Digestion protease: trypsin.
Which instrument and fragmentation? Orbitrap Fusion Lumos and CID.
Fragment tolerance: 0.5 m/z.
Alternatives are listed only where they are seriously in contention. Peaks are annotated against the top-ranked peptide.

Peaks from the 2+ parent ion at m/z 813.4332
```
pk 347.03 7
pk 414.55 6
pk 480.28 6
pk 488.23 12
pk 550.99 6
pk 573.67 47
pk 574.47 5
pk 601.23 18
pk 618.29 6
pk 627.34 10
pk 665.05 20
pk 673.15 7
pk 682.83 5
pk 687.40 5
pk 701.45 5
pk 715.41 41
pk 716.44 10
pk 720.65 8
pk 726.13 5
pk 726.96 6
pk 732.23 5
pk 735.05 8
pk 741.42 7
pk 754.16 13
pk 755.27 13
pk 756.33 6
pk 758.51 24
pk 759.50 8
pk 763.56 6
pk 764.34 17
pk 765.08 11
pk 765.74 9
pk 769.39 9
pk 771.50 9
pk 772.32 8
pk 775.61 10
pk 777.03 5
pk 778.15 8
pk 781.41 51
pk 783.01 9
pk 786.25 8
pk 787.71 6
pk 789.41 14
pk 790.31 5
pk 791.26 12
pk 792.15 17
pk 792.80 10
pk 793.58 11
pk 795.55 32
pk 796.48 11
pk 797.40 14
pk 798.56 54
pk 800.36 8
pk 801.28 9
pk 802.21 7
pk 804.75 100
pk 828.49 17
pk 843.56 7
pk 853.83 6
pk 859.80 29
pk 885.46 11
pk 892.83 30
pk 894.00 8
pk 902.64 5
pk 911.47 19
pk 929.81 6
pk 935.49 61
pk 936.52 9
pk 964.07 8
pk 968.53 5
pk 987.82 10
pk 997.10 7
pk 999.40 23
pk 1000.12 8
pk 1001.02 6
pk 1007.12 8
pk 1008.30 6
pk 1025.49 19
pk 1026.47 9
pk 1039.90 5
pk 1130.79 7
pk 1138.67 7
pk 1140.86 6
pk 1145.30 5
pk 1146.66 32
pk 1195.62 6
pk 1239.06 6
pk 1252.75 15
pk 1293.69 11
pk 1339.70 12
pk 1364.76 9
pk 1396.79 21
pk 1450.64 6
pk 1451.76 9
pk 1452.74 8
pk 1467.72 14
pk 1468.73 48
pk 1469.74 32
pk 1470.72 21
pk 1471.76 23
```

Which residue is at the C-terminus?
R (arginine).

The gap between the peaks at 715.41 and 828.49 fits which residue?
The gap is 113.08, which matches leucine or isoleucine (L/I), residue mass 113.08.

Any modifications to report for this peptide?
Yes. Modification entry: a TMT 6/10/11-plex tag on the N-terminus.

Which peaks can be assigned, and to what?
480.28: y4
627.34: y5
741.42: y6
798.56: y7
911.47: y8
1025.49: y9
1138.67: y10
1195.62: y11
1252.75: y12
1339.70: y13
488.23: b4
601.23: b5
715.41: b6
828.49: b7
885.46: b8
1146.66: b10
1293.69: b11
1364.76: b12
1451.76: b13
781.41: y7-17
687.40: a6
804.75: prec-18^2+
716.44: b6 isotope
1026.47: y9 isotope
1452.74: b13 isotope

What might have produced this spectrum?
(tmt)-GSGGLNLGNFFASR
Posterior probability: 99%